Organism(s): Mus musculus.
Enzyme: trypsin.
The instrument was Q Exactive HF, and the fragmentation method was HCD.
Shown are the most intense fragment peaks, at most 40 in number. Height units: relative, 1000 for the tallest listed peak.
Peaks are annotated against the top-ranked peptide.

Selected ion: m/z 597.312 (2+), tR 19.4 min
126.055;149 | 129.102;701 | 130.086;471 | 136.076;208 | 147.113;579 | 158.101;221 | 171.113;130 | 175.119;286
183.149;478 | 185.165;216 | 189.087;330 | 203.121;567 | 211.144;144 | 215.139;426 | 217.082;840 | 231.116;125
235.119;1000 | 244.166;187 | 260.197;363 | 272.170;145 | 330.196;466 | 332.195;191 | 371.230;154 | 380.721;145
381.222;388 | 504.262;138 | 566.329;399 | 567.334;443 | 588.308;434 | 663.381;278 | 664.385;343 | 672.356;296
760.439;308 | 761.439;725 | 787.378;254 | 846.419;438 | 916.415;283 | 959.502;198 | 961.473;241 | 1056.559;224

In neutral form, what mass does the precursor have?
Taking the proton mass 1.00728 off the m/z and then multiplying by 2 gives 1192.609 Da.

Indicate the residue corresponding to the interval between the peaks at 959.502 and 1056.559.
The gap is 97.057, which matches proline (P), residue mass 97.053.

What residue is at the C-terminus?
Lysine, symbol K.

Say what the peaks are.
129.10 -> y1-H2O+; 130.09 -> y1-NH3+; 147.11 -> y1+; 235.12 -> b2+; 260.20 -> y2+; 330.20 -> b3-H2O+; 371.23 -> y3-H2O+; 504.26 -> y4+; 588.31 -> prec-H2O++; 672.36 -> y6+; 787.38 -> b8-H2O+; 846.42 -> y8+; 916.42 -> b9-H2O+; 959.50 -> y9+; 1056.56 -> y10+

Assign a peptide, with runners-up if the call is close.
HPLSSPADEIK, very strong, 99%

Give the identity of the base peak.
The m/z 235.119 peak is b2+, meaning the first 2 residues (HP), charge 1+.

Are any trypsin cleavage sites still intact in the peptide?
Zero.